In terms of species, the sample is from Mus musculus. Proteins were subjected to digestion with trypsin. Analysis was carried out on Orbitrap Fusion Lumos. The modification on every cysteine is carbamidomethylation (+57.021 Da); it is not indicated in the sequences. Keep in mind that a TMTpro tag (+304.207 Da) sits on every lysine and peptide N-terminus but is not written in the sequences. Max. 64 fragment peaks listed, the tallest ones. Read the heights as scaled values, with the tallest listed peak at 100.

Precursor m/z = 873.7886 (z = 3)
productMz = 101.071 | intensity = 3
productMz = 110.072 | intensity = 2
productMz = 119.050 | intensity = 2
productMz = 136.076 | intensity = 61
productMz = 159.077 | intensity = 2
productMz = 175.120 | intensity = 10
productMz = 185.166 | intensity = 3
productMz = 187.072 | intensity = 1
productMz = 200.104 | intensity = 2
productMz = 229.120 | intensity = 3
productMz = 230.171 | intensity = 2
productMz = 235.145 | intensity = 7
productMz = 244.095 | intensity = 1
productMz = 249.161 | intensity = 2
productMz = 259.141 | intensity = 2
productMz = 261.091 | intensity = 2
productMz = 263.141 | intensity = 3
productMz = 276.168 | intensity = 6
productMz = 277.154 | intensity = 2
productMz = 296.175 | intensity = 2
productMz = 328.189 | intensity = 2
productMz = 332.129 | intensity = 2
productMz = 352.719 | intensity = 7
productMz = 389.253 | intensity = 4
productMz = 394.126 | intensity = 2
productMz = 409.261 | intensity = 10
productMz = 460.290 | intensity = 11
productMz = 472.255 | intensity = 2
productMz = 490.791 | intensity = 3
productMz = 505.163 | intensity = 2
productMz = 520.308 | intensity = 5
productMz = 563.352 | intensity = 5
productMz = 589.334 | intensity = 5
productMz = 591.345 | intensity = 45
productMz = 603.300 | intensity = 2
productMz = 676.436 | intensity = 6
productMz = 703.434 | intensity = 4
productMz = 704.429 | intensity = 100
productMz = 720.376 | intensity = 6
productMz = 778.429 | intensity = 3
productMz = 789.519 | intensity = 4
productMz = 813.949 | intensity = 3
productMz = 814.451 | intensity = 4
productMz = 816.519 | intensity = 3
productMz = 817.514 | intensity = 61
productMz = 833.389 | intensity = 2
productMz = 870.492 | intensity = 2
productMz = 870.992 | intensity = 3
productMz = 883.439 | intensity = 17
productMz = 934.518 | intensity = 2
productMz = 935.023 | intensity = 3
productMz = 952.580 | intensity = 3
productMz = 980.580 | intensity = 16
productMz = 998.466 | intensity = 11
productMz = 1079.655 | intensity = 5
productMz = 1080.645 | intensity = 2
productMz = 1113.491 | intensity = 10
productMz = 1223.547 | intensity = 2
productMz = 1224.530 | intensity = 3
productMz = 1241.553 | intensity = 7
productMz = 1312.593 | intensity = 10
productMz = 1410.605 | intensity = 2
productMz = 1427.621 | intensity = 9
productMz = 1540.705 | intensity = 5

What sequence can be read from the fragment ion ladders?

For the precursor at m/z 873.7886 in charge state 3+, the neutral mass is 2618.344 Da.

y series, read from the C-terminus, beginning at water plus a proton (19.018):
y1 175.120: +156.102 = R
y2 276.168: +101.048 = T
y3 389.253: +113.085 = L/I
y4 460.290: +71.037 = A
y5 589.334: +129.044 = E
y6 720.376: +131.042 = M
y7 883.439: +163.063 = Y
y8 998.466: +115.027 = D
y9 1113.491: +115.025 = D
y10 1241.553: +128.062 = Q
y11 1312.593: +71.040 = A
y12 1427.621: +115.028 = D
y13 1540.705: +113.084 = L/I
Gap from the last y ion to MH+: 1078.65 = a stretch that the mass alone does not identify

We read the b series from the N-terminus, starting from a proton (1.007):
b? 520.308: +519.301 = a mass that would fit N + T, or Q + S, after taking off the terminal +304.21
b? 591.345: +71.037 = A
b? 704.429: +113.084 = L/I
b? 817.514: +113.085 = L/I
b? 980.580: +163.066 = Y
b? 1079.655: +99.075 = V

Combined: [519.301]ALLYVLDAQDDYMEALTR. These steps give only the mass of each gap. L is written for L/I.

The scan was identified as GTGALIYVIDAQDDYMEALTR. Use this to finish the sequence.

519.301 Da is (tmtpro)-GTG, whose residues add up to 519.298.
Peptide mass: 2618.322 Da (calculated).

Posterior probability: 0.99
Peak annotations: 101.071: imm Q; 136.076: imm Y; 159.077: internal-TG; 175.120: y_1; 187.072: internal-DA; 200.104: internal-AQ; 229.120: internal-ID; 235.145: internal-YV-CO; 244.095: internal-QD; 249.161: internal-IY-CO; 259.141: y_2-NH3; 261.091: internal-ME; 263.141: internal-YV; 276.168: y_2; 277.154: internal-IY; 328.189: internal-VID; 332.129: internal-MEA; 389.253: y_3; 394.126: internal-DDY; 460.290: y_4; 520.308: b_3; 563.352: a_4; 589.334: y_5; 591.345: b_4; 676.436: a_5; 704.429: b_5; 720.376: y_6; 789.519: a_6; 817.514: b_6; 883.439: y_7; 952.580: a_7; 980.580: b_7; 998.466: y_8; 1079.655: b_8; 1113.491: y_9; 1223.547: y_10-H2O; 1224.530: y_10-NH3; 1241.553: y_10; 1312.593: y_11; 1427.621: y_12; 1540.705: y_13